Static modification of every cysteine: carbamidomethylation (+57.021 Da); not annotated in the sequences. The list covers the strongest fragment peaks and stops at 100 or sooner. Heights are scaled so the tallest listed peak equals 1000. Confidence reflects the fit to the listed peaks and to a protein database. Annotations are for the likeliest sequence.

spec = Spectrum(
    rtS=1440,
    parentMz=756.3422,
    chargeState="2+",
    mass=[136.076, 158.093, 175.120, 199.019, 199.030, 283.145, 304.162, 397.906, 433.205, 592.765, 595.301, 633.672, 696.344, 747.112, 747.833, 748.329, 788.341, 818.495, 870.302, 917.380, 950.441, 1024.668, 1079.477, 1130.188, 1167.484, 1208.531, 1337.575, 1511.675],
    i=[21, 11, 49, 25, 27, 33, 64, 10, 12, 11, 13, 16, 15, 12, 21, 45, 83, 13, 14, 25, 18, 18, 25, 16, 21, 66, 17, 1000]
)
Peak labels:
1511.68: p
788.34: y6
1208.53: b9
304.16: y2
175.12: y1
283.15: a2
917.38: y7
1079.48: b8
136.08: Imm-Y
747.83: p-NH3²⁺
950.44: b7
1337.58: b10
595.30: b4
433.21: y3
158.09: y1-NH3
592.77: y9-NH3²⁺
Best match: YFQREPEEEER
Assignment confidence: 99%
Formula: C65H94N18O24 | Calculated monoisotopic mass: 1510.6688 Da | Intensity explained: 86% | Cleavages seen: 6 of 10 | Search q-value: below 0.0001 | Precursor neutral mass: 1510.670 Da | Residues the ladder does not order: Y1-R4, P6-E7

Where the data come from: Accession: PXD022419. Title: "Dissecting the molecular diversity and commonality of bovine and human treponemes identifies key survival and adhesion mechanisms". Conditions of this sample: organism: Treponema phagedenis; material: cell pellet. Peptides were generated by digestion with trypsin. The measurements were made on Q Exactive.